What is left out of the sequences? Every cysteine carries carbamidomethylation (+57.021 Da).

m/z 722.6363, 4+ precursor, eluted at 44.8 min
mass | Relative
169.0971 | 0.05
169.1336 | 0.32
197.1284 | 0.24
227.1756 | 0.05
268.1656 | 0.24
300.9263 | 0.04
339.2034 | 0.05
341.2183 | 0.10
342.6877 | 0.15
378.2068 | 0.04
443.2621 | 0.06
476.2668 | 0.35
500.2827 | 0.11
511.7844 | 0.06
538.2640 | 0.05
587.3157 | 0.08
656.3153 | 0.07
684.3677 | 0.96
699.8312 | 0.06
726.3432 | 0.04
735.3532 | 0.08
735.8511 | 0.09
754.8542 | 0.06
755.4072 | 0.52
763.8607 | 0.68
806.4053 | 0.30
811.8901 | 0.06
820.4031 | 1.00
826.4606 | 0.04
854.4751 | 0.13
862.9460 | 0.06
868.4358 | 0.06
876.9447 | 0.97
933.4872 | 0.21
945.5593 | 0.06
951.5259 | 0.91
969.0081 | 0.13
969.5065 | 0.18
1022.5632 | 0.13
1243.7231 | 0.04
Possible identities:
* TFAQHLSQHNFSAGILIAPVAPSGPAQK, probability 0.99
Modified residues: none | Formula: C131H203N37O37 | Error: +0.7 ppm | Backbone bonds with an ion: 14 of 27 | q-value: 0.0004 | Order not fixed by the main ion series: T1-F11, P25-K28
Assignments: y4 (443.26) | y5 (500.28) | y6 (587.32) | y7 (684.37) | y7^2 (342.69) | y8 (755.41) | y8^2 (378.21) | y9 (854.48) | y10 (951.53) | y10^2 (476.27) | y11 (1022.56) | y11^2 (511.78) | b11^2 (656.32) | b12^2 (699.83) | b13^2 (735.35) | b14^2 (763.86) | b15^2 (820.40) | b16^2 (876.94) | b17^2 (933.49) | b18^2 (969.01) | b13-H2O^2 (726.34) | b14-H2O^2 (754.85) | b15-NH3^2 (811.89) | b16-NH3^2 (868.44) | int. AP (169.10) | int. PV-CO (169.13) | int. PV (197.13) | int. IL (227.18) | int. APV (268.17) | int. APVA (339.20) | int. PSGPAQ (538.26) | b13^2 iso1 (735.85) | b18^2 iso1 (969.51)

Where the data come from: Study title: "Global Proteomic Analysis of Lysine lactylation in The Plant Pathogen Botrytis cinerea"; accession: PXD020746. The sample: organism: Botrytis cinerea; strain: B05.10; material: mycelium; genotype: wild type; medium: YEPD; extract: anti-lactyllysine enriched tryptic peptides. Protease: trypsin. Acquisition: HCD on Q Exactive HF.